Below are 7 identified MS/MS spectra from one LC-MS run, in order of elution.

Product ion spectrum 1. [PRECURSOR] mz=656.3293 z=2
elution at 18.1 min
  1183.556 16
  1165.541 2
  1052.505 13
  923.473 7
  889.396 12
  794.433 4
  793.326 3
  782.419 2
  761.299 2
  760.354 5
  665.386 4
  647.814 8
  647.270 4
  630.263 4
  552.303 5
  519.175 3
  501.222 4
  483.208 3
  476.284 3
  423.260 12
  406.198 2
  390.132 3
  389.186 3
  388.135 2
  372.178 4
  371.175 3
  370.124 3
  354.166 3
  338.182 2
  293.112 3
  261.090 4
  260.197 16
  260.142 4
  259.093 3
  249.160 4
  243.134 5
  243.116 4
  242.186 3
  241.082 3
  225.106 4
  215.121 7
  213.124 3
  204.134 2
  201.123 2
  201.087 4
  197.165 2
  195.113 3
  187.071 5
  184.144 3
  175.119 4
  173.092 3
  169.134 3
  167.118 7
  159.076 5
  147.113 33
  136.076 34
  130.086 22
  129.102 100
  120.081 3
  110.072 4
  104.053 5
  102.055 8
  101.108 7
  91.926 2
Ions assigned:
- 147.113: y(1)
- 260.197: y(2)
- 423.260: y(3)
- 552.303: y(4)
- 665.386: y(5)
- 794.433: y(6)
- 923.473: y(7)
- 1052.505: y(8)
- 1183.556: y(9)
- 260.142: b(2)
- 389.186: b(3)
- 647.270: b(5)
- 760.354: b(6)
- 889.396: b(7)
- 1165.541: b(9)
- 129.102: y(1)-H2O
- 130.086: y(1)-NH3
- 242.186: y(2)-H2O
- 243.116: b(2)-NH3
- 371.175: b(3)-H2O
- 101.108: a(1)
- 647.814: parent-NH3^2
- 241.082: internal-EE-H2O
- 243.134: internal-EL
- 259.093: internal-EE
- 261.090: internal-ME
- 293.112: internal-EY
- 354.166: internal-EEL-H2O
- 370.124: internal-EEE-H2O
- 372.178: internal-EEL
- 388.135: internal-EEE
- 390.132: internal-MEE
- 406.198: internal-LEY
- 501.222: internal-EEEL
- 519.175: internal-MEEE
- 102.055: immonium E
- 104.053: immonium M
- 136.076: immonium Y
Likeliest peptide: KMEEELEYLK 99%
Explained intensity: 81%; Backbone bonds with an ion: 9 of 9; Measured neutral mass: 1310.644 Da; Stretches of unproven order: none

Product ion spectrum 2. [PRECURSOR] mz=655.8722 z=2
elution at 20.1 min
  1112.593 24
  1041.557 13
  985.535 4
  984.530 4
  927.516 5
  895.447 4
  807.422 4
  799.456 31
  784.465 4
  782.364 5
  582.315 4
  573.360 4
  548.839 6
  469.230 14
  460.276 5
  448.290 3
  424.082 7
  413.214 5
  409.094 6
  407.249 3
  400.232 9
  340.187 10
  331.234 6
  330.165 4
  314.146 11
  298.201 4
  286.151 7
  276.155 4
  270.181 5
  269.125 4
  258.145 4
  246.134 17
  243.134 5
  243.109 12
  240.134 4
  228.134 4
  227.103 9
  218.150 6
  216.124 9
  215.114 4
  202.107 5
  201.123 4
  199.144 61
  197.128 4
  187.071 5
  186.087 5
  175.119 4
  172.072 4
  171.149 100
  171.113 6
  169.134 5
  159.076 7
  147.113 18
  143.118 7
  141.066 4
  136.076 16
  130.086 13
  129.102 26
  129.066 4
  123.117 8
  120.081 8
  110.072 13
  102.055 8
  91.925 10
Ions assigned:
- 147.113: y(1)
- 218.150: y(2)
- 331.234: y(3)
- 460.276: y(4)
- 573.360: y(5)
- 799.456: y(7)
- 400.232: y(7)^2
- 927.516: y(9)
- 984.530: y(10)
- 1041.557: y(11)
- 1112.593: y(12)
- 199.144: b(2)
- 270.181: b(3)
- 129.102: y(1)-H2O
- 130.086: y(1)-NH3
- 201.123: y(2)-NH3
- 171.149: a(2)
- 129.066: internal-AG
- 143.118: internal-VA-CO
- 171.113: internal-VA
- 172.072: internal-GGG
- 186.087: internal-AGG
- 227.103: internal-PE
- 228.134: internal-VAG
- 243.109: internal-AGGG
- 243.134: internal-EI
- 340.187: internal-PEI
- 469.230: internal-PEIE
- 582.315: internal-PEIEI
- 102.055: immonium E
- 985.535: y(10) isotope
Likeliest peptide: VVAGGGAPEIEIAK 99%
Explained intensity: 68%; Backbone bonds with an ion: 10 of 13; Measured neutral mass: 1309.730 Da; Stretches of unproven order: G6-A7, P8-E9

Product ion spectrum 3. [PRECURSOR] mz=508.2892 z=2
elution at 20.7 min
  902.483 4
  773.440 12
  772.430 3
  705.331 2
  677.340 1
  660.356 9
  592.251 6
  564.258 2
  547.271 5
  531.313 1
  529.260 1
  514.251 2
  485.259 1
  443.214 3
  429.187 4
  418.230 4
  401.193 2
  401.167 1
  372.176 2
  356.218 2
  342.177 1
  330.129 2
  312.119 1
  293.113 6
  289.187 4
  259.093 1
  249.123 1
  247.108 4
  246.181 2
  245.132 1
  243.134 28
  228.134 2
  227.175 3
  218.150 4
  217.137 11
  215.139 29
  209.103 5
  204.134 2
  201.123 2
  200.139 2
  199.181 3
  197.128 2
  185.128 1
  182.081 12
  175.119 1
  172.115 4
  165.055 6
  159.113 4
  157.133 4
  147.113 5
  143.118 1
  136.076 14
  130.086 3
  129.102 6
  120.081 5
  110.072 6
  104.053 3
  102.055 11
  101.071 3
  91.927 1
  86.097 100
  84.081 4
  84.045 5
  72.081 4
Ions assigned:
- 147.113: y(1)
- 218.150: y(2)
- 289.187: y(3)
- 418.230: y(4)
- 547.271: y(5)
- 660.356: y(6)
- 773.440: y(7)
- 902.483: y(8)
- 243.134: b(2)
- 356.218: b(3)
- 129.102: y(1)-H2O
- 130.086: y(1)-NH3
- 200.139: y(2)-H2O
- 201.123: y(2)-NH3
- 529.260: y(5)-H2O
- 215.139: a(2)
- 199.181: internal-IL-CO
- 227.175: internal-IL
- 259.093: internal-EE
- 312.119: internal-EEA-H2O
- 330.129: internal-EEA
- 372.176: internal-LEE
- 401.167: internal-EEAA
- 443.214: internal-LEEA
- 485.259: internal-EILE
- 84.045: immonium E-H2O
- 84.081: immonium K-NH3
- 86.097: immonium L/I
- 102.055: immonium E
Likeliest peptide: IEILEEAAK 99%
Explained intensity: 67%; Backbone bonds with an ion: 8 of 8; Measured neutral mass: 1014.564 Da; Stretches of unproven order: none

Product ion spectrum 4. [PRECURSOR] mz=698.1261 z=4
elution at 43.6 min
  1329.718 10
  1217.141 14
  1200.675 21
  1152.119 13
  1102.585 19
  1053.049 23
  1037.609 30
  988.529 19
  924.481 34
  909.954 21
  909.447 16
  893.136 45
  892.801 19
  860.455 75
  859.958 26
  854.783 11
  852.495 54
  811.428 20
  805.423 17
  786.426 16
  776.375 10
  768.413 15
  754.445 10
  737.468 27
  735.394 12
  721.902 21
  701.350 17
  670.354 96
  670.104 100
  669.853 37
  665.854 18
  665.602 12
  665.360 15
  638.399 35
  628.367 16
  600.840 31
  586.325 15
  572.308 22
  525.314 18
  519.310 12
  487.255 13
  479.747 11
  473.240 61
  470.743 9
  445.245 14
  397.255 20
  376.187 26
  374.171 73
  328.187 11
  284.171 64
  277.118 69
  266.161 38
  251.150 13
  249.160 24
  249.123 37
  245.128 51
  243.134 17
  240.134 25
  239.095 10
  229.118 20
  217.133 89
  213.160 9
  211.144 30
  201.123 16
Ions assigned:
- 284.171: y(2)
- 397.255: y(3)
- 525.314: y(4)
- 638.399: y(5)
- 737.468: y(6)
- 852.495: y(7)
- 1037.609: y(9)
- 519.310: y(9)^2
- 1200.675: y(10)
- 600.840: y(10)^2
- 1329.718: y(11)
- 665.360: y(11)^2
- 721.902: y(12)^2
- 786.426: y(13)^2
- 859.958: y(14)^2
- 924.481: y(15)^2
- 988.529: y(16)^2
- 1053.049: y(17)^2
- 1102.585: y(18)^2
- 735.394: y(18)^3
- 1152.119: y(19)^2
- 768.413: y(19)^3
- 811.428: y(20)^3
- 860.455: y(21)^3
- 892.801: y(22)^3
- 669.853: y(22)^4
- 211.144: b(2)
- 487.255: b(4)
- 586.325: b(5)
- 266.161: y(2)-H2O
- 328.187: internal-EVV
- 374.171: internal-PFE
- 376.187: internal-FEV
- 473.240: internal-PFEV
- 572.308: internal-PFEVV
- 701.350: internal-PFEVVE
- 670.104: y(22)^4 isotope
- 670.354: y(22)^4 2nd isotope
- 893.136: y(22)^3 isotope
Likeliest peptide: LPFEVVEKEFELEYGKDVLQIHK 99%
Explained intensity: 69%; Backbone bonds with an ion: 20 of 22; Measured neutral mass: 2788.475 Da; Stretches of unproven order: G15-K16, H22-K23

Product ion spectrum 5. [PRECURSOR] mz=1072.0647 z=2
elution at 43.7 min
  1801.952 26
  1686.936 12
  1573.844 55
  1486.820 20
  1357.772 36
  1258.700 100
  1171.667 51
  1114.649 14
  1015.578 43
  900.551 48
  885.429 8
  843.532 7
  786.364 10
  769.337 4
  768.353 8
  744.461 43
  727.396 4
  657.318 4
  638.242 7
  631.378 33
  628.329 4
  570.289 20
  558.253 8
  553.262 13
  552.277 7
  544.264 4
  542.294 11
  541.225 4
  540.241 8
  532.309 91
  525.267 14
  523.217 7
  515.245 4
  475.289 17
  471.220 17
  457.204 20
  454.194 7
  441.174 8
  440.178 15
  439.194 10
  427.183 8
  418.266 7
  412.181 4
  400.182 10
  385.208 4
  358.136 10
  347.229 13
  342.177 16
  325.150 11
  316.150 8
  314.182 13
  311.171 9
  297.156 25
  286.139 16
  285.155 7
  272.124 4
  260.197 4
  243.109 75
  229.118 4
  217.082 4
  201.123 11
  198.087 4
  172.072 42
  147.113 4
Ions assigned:
- 147.113: y(1)
- 260.197: y(2)
- 347.229: y(3)
- 418.266: y(4)
- 475.289: y(5)
- 532.309: y(6)
- 631.378: y(7)
- 744.461: y(8)
- 843.532: y(9)
- 900.551: y(10)
- 1015.578: y(11)
- 1114.649: y(12)
- 1171.667: y(13)
- 1258.700: y(14)
- 1357.772: y(15)
- 1486.820: y(16)
- 1573.844: y(17)
- 1686.936: y(18)
- 1801.952: y(19)
- 172.072: b(2)
- 243.109: b(3)
- 342.177: b(4)
- 457.204: b(5)
- 570.289: b(6)
- 657.318: b(7)
- 786.364: b(8)
- 885.429: b(9)
- 325.150: b(4)-NH3
- 439.194: b(5)-H2O
- 440.178: b(5)-NH3
- 552.277: b(6)-H2O
- 553.262: b(6)-NH3
- 768.353: b(8)-H2O
- 769.337: b(8)-NH3
- 314.182: a(4)
- 542.294: a(6)
- 201.123: internal-IS
- 217.082: internal-SE
- 229.118: internal-DI
- 272.124: internal-GVD
- 285.155: internal-NAV
- 286.139: internal-AVD
- 316.150: internal-DIS
- 385.208: internal-DGVL
- 400.182: internal-NAVD
Likeliest peptide: GNAVDISEVSGVDGVLVGGASLK 99%
Explained intensity: 86%; Backbone bonds with an ion: 21 of 22; Measured neutral mass: 2142.115 Da; Stretches of unproven order: G1-N2

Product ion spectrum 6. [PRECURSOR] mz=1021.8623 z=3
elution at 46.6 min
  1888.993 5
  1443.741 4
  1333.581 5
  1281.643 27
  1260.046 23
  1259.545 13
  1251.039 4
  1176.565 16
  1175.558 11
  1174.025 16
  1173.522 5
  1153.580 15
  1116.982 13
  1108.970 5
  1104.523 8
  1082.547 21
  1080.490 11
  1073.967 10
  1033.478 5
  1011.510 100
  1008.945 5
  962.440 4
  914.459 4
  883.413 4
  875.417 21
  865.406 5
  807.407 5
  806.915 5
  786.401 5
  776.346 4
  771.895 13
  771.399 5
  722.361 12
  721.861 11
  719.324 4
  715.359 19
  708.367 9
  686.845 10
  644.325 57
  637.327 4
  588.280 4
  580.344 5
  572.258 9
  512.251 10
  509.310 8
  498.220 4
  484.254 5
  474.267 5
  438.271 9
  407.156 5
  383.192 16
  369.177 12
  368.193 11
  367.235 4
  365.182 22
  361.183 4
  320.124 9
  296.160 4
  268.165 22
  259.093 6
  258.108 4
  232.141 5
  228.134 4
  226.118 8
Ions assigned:
- 644.325: y(6)
- 715.359: y(7)
- 786.401: y(8)
- 914.459: y(10)
- 1011.510: y(11)
- 1082.547: y(12)
- 1153.580: y(13)
- 1281.643: y(15)
- 1888.993: y(22)
- 572.258: b(5)
- 719.324: b(6)
- 776.346: b(7)
- 875.417: b(8)
- 962.440: b(9)
- 1033.478: b(10)
- 1104.523: b(11)
- 1175.558: b(12)
- 296.160: b(3)-H2O
- 226.118: internal-APG
- 228.134: internal-AVG
- 259.093: internal-EE
- 268.165: internal-APV
- 367.235: internal-PVAV
- 368.193: internal-PGAAA
- 369.177: internal-PAAE
- 438.271: internal-PVAVA
- 498.220: internal-PAAEE
- 509.310: internal-PVAVAA
- 1176.565: b(12) isotope
Likeliest peptide: ALEEEFGVSAAAPVAVAAVGAAAPGAAAPAAEEK 90%
Explained intensity: 60%; Backbone bonds with an ion: 16 of 33; Measured neutral mass: 3062.565 Da; Stretches of unproven order: A1-E5, P13-V19, G20-A21, G25-A26, P29-K34

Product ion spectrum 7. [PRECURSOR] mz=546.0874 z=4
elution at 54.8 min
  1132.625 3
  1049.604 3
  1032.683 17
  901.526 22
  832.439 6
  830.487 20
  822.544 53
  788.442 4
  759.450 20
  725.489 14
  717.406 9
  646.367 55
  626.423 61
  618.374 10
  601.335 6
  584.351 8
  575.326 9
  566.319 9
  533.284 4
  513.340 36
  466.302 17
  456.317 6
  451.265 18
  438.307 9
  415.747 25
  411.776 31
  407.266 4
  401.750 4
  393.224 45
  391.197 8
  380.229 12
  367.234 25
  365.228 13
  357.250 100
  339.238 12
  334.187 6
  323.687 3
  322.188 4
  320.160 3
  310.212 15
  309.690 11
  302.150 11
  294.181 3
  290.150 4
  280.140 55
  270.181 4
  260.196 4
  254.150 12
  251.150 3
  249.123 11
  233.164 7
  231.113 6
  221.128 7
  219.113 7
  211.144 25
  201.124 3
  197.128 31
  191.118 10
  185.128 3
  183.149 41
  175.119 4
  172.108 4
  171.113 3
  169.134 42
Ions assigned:
- 260.196: y(2)
- 357.250: y(3)
- 456.317: y(4)
- 513.340: y(5)
- 626.423: y(6)
- 725.489: y(7)
- 822.544: y(8)
- 411.776: y(8)^2
- 1032.683: y(10)
- 280.140: b(3)
- 393.224: b(4)
- 646.367: b(7)
- 323.687: b(7)^2
- 759.450: b(8)
- 380.229: b(8)^2
- 830.487: b(9)
- 415.747: b(9)^2
- 901.526: b(10)
- 451.265: b(10)^2
- 575.326: b(12)^2
- 339.238: y(3)-H2O
- 438.307: y(4)-H2O
- 566.319: b(12)-H2O^2
- 365.228: a(4)
- 618.374: a(7)
- 169.134: internal-PV-CO
- 171.113: internal-IG
- 183.149: internal-LP-CO
- 185.128: internal-LA
- 191.118: internal-AF-CO
- 197.128: internal-PV
- 211.144: internal-LP
- 219.113: internal-AF
- 221.128: internal-FT-CO
- 231.113: internal-FT-H2O
- 249.123: internal-FT
- 251.150: internal-HL
- 254.150: internal-PGV
- 270.181: internal-GVL
- 290.150: internal-AAF
- 302.150: internal-AFT-H2O
- 310.212: internal-LPV
- 320.160: internal-AFT
- 322.188: internal-AHL
- 367.234: internal-LPGV
- 391.197: internal-AAFT
- 407.266: internal-PLPV
- 466.302: internal-PVIGV
Likeliest peptide: AAHLPGVLAAFTPLPVIGVPIK 99%
Explained intensity: 92%; Backbone bonds with an ion: 14 of 21; Measured neutral mass: 2180.320 Da; Stretches of unproven order: A1-H3, P5-V7, F11-T12, P13-L14, I21-K22

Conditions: The sample: organism: SEM1b microbial consortium (Ruminiclostridium thermocellum, Coprothermobacter proteolyticus, Methanothermobacter thermautotrophicus and others); material: cells from culture; medium: spruce cellulose medium; time: 13 h. Digest: trypsin. Note that the data were acquired on Q Exactive with HCD fragmentation.